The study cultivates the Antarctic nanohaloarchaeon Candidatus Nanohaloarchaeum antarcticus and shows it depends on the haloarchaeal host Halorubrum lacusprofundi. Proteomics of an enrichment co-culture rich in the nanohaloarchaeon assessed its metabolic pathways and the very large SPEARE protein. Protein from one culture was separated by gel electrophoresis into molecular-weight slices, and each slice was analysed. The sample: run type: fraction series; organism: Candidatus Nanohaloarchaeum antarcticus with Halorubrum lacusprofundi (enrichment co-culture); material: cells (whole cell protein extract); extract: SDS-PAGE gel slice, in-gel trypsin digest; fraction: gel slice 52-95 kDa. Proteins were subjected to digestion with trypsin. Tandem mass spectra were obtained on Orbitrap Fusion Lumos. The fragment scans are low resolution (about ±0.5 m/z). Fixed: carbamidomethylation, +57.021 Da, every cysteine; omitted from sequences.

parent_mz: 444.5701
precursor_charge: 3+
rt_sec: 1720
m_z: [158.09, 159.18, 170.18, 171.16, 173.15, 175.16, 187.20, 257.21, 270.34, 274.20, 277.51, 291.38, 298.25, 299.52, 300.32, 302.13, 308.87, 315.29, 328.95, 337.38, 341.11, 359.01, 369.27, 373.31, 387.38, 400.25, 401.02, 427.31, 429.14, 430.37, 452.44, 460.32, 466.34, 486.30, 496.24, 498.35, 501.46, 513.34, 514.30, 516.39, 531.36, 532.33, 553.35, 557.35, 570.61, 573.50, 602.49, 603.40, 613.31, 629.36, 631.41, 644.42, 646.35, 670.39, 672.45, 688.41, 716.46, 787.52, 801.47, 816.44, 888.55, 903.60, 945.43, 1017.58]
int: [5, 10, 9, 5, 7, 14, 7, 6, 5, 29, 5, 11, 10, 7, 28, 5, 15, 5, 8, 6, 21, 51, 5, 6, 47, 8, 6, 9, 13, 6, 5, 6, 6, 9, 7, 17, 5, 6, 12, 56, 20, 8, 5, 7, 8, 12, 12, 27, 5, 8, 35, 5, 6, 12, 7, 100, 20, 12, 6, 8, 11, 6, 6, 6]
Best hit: WKESIGDEIVR, very strong
Calculated mass: 1330.6881 Da | Cleavages seen: 10 of 10
Marked peaks:
mz,ion
175.16,y1
274.20,y2
387.38,y3
516.39,y4
631.41,y5
688.41,y6
801.47,y7
888.55,y8
1017.58,y9
573.50,y10++
315.29,b2
531.36,b4
644.42,b5
816.44,b7
945.43,b8
498.35,y4-H2O
670.39,y6-H2O
298.25,b2-NH3
427.31,b3-NH3
513.34,b4-H2O
514.30,b4-NH3
159.18,W immonium
532.33,b4 13C